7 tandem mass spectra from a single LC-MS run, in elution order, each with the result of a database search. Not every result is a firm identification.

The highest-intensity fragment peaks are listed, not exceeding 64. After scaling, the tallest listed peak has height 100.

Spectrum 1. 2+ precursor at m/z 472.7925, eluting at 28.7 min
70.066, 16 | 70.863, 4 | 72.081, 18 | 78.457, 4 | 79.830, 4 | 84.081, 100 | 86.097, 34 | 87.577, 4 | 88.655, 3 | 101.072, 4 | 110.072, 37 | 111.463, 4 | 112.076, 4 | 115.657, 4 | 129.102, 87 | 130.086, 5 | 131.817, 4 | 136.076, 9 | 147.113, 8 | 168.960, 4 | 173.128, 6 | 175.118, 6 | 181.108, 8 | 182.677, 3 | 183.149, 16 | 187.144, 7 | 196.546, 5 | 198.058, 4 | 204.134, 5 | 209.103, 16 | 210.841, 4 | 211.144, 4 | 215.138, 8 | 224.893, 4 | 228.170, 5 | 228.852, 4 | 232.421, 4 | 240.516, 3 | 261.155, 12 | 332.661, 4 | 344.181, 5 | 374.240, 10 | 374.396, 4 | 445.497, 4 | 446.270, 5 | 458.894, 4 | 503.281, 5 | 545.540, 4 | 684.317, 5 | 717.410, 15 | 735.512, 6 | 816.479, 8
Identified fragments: 84.081 [imm K-NH3] | 129.102 [y1-H2O] | 86.097 [imm L/I] | 72.081 [imm V] | 717.410 [y7] | 261.155 [y3] | 374.240 [y4] | 147.113 [y1] | 816.479 [y8] | 204.134 [y2] | 228.170 [b2] | 344.181 [int. TLE] | 503.281 [y5] | 130.086 [y1-NH3] | 211.144 [b2-NH3]
Putative IDs:
#1 KVTLELGGK [0.98]
Calculated monoisotopic mass: 943.5702 Da; Backbone bonds with an ion: 7 of 8; From protein: aldehyde dehydrogenase (NAD(+)) (ALDH2, A0A671XID6); Residues: 285-293; Residues the ladder does not order: T3-L4

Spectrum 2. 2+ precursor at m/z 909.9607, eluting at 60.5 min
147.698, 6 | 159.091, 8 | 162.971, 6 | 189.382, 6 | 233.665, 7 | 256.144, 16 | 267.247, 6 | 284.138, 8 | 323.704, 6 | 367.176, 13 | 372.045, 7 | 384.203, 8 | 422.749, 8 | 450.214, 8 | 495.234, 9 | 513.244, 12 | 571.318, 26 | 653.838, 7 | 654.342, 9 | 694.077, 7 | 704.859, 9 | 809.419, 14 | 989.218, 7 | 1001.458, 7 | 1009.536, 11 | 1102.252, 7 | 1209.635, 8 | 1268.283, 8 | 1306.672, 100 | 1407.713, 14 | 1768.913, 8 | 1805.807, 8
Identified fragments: 1306.672 [y12] | 571.318 [y5] | 256.144 [int. PW-CO] | 809.419 [y7] | 1407.713 [y13] | 513.244 [b5] | 1009.536 [y9] | 495.234 [b5-H2O] | 654.342 [y12^2+ M+1] | 1209.635 [y11] | 159.091 [imm W] | 284.138 [int. PW] | 653.838 [y12^2+]
Putative IDs:
#1 AGPWTPEATVTHPEAVR [0.90]
Calculated monoisotopic mass: 1817.9060 Da; Backbone bonds with an ion: 6 of 16; Residues the ladder does not order: A1-W4, E7-A8, T9-V10, T11-H12, P13-R17

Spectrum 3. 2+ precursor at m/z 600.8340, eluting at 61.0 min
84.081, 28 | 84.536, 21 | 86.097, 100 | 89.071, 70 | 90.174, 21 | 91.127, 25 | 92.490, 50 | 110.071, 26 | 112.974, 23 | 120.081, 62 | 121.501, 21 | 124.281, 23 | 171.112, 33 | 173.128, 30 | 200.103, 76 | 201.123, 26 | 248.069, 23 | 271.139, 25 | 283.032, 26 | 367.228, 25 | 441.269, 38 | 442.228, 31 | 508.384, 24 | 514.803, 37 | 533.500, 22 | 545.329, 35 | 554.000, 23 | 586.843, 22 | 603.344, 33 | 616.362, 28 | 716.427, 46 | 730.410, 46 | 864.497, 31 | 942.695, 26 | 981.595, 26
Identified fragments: 86.097 [imm L/I] | 200.103 [b2] | 730.410 [y7] | 545.329 [y5] | 616.362 [y6] | 84.081 [imm K-NH3] | 271.139 [b3]
Putative IDs:
#1 AQASLNAGLDLK [0.90]
Calculated monoisotopic mass: 1199.6510 Da; Backbone bonds with an ion: 5 of 11; From protein: MOB kinase activator 3A (MOB3A, A0A671XKA3); Residues: 34-45; Residues the ladder does not order: A1-Q2, S4-L5, G8-K12

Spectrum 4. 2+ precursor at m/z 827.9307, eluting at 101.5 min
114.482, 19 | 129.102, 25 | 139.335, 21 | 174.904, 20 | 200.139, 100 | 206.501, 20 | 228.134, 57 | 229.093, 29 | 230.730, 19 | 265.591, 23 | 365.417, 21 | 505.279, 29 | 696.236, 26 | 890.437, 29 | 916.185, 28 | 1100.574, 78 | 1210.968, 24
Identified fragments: 200.139 [a2] | 1100.574 [y10] | 228.134 [b2] | 505.279 [y4] | 229.093 [int. NN] | 890.437 [y8] | 129.102 [y1-H2O]
Putative IDs:
#1 NLVNNPLAQADWATK [0.90]
Calculated monoisotopic mass: 1653.8475 Da; Backbone bonds with an ion: 4 of 14; From protein: Myosin-9 (MYH9, A0A671YF00); Residues: 13-27; Residues the ladder does not order: N1-L2, V3-N5, P6-L7, A8-D11, W12-K15

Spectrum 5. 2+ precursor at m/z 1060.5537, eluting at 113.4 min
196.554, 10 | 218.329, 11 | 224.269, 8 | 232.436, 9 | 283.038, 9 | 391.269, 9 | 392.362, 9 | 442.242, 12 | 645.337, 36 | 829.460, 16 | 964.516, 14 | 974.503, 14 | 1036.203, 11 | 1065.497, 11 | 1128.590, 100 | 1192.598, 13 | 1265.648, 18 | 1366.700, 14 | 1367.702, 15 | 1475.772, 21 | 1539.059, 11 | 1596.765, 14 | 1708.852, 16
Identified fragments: 1128.590 [y10] | 645.337 [y5] | 1475.772 [b14] | 1265.648 [y11] | 1708.852 [y15] | 829.460 [y7] | 1367.702 [y12 M+1] | 1366.700 [y12] | 974.503 [b9-H2O]
Putative IDs:
#1 VAIQLNDTHPAMAIPELMR [0.90]
Calculated monoisotopic mass: 2119.0918 Da; Backbone bonds with an ion: 6 of 18; Residues the ladder does not order: V1-Q4, L5-D7, P10-M12, A13-I14, P15-R19

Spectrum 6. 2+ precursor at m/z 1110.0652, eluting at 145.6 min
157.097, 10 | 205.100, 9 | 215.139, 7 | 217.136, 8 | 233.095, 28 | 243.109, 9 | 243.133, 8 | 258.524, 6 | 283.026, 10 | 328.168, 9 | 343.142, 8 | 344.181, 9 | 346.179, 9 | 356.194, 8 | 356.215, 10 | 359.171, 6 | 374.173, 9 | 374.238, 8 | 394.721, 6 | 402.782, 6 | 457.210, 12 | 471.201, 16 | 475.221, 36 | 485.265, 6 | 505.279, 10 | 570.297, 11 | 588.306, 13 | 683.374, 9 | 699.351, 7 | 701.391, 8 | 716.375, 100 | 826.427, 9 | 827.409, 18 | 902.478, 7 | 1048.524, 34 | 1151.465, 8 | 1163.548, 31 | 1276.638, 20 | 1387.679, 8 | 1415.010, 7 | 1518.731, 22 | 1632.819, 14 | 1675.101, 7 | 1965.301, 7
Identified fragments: 716.375 [y6] | 475.221 [b4] | 1048.524 [y9] | 1163.548 [y10] | 233.095 [b2] | 1518.731 [y13] | 1276.638 [y11] | 827.409 [y7-NH3] | 471.201 [int. QPNM] | 588.306 [b5] | 457.210 [b4-H2O] | 570.297 [b5-H2O] | 505.279 [y4] | 356.215 [int. LEL] | 328.168 [b3-H2O] | 346.179 [b3] | 205.100 [a2] | 374.173 [int. MLE] | 243.109 [int. NQ] | 683.374 [b6-H2O] | 343.142 [int. PNM] | 356.194 [int. LNQ] | 701.391 [b6] | 374.238 [y3] | 243.133 [int. LE] | 215.139 [int. LE-CO] | 699.351 [y6-NH3] | 359.171 [int. MQV]
Putative IDs:
#1 TMLELLNQLDGFQPNMQVK [0.99]
Calculated monoisotopic mass: 2218.1126 Da; Backbone bonds with an ion: 11 of 18; From protein: Proteasome 26S subunit, ATPase 3 (PSMC3, A0A671U207); Residues: 301-319; Residues the ladder does not order: T1-M2, N7-Q8, G11-Q13, P14-N15, Q17-K19

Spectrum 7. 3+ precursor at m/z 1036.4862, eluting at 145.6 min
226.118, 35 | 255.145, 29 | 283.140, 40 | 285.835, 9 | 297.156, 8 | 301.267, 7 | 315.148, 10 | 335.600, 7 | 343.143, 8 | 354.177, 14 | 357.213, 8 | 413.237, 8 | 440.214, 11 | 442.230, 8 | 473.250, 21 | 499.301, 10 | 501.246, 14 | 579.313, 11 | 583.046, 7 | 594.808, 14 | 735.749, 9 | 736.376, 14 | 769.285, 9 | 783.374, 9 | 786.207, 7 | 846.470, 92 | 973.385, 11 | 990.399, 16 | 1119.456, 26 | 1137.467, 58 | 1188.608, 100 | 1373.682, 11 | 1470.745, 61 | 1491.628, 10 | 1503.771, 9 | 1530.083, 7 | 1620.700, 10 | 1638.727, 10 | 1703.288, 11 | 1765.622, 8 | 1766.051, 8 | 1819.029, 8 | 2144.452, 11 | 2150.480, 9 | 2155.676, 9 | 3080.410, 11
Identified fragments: 1188.608 [y12] | 846.470 [y8] | 1470.745 [y16] | 1137.467 [b15] | 283.140 [int. PGGA] | 226.118 [int. PGA] | 1119.456 [b15-H2O] | 990.399 [b14] | 354.177 [int. PGAAG] | 501.246 [int. PGAAGF] | 594.808 [y12^2+] | 1373.682 [y15] | 579.313 [y5] | 440.214 [int. PGLGD] | 973.385 [b14-NH3] | 769.285 [b12-NH3] | 343.143 [int. PGGM] | 297.156 [int. PGAA]
Putative IDs:
#1 QSGGGGGGGGGGGFFPGAAGFPGGAPGGMPGLGDFLK [0.60]

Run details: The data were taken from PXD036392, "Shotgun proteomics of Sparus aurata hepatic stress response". Sampled organism(s): Sparus aurata. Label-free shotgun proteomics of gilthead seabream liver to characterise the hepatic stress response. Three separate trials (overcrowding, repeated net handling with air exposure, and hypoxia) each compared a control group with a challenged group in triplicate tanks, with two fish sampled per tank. Proteolysis: trypsin. The instrument was Q Exactive.